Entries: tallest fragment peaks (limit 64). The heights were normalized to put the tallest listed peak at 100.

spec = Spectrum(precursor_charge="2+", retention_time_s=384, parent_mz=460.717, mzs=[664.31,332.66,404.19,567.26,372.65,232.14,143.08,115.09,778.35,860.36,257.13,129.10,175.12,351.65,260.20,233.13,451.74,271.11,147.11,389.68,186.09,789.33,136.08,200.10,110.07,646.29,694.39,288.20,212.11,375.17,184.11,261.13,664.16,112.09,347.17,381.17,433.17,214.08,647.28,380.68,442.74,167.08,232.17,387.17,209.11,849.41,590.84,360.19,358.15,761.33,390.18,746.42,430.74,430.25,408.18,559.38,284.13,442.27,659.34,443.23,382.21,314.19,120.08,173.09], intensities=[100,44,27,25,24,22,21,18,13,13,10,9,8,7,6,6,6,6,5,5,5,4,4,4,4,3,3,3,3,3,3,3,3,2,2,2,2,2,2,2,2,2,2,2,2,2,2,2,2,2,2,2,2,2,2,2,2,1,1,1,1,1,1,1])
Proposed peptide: AANPYGDGR 99%
Modifications: none
Share of listed intensity explained: 71%
Bonds covered: 7 of 8
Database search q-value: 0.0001
Protein match: UDP-N-acetylglucosamine 2-epimerase (non-hydrolyzing) (DEACI_0363, A0A8S0XAE5)
Location: 353-361
Taxon: Acididesulfobacillus acetoxydans
Measured neutral mass: 919.419 Da
Order not shown by the fragments: none
Explained peaks: 112.09 is immonium R-NH3, 115.09 is a2, 136.08 is immonium Y, 143.08 is b2, 175.12 is y1, 184.11 is NP-CO internal, 186.09 is AN internal, 212.11 is NP internal, 232.14 is y2, 233.13 is PY-CO internal, 257.13 is b3, 261.13 is PY internal, 284.13 is y5^2+, 332.66 is y6^2+, 347.17 is y3, 375.17 is NPY internal, 380.68 is y7-H2O^2+, 381.17 is y7-NH3^2+, 389.68 is y7^2+, 404.19 is y4, 433.17 is PYGD internal, 567.26 is y5, 646.29 is y6-H2O, 647.28 is y6-NH3, 664.31 is y6, 761.33 is y7-NH3, 778.35 is y7

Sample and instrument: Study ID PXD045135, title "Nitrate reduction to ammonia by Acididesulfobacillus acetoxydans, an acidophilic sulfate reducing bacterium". Biological source: Acididesulfobacillus acetoxydans. Experimental condition: strain: DSM 29876; material: cells; medium: anoxic basal medium with glycerol and yeast extract; time: mid-exponential phase; treatment: sulfate as electron acceptor (20 mM sulfate). Proteolysis: trypsin. Instrument = Orbitrap Exploris 480; fragmentation = HCD.